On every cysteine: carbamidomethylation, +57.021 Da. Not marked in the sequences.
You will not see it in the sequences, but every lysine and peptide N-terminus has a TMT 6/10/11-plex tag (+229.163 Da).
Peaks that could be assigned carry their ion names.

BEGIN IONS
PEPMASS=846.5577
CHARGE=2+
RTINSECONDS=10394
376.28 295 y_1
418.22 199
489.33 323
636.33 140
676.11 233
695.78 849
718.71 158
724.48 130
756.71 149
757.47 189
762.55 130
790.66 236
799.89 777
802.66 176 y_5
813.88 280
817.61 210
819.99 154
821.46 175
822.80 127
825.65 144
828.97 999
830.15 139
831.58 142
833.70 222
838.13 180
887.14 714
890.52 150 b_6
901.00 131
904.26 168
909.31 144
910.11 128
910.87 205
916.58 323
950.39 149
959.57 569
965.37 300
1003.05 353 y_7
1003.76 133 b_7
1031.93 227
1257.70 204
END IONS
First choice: ILFSSLILISK 0.90
Molecular formula: C76[13C]8H144N14[15N]2O19; Mass error: +0.3 ppm; Intensity explained: 10%; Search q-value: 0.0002; From protein: Exportin-2 (CSE1L, P55060); Residues: 207-217; Observed mass: 1691.101 Da

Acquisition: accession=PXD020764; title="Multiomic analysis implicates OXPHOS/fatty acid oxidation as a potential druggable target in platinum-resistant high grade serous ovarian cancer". Sample source (organism): Homo sapiens. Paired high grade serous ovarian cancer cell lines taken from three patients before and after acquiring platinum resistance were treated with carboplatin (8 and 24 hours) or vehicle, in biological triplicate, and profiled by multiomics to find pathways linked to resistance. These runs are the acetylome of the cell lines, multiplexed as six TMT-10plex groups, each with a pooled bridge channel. Conditions of this sample: material: cells; health: high grade serous ovarian cancer; extract: acetyl-lysine peptide enrichment (acetylome); multiplexed conditions: cell line pairs (platinum-sensitive and resistant), carboplatin 8 h, 24 h or vehicle, plus bridge channel. The proteins had been digested by trypsin. The peptide ions were fragmented by CID; the mass spectrometer was Orbitrap Fusion. Low-resolution MS/MS; allow 0.5 m/z on fragment masses.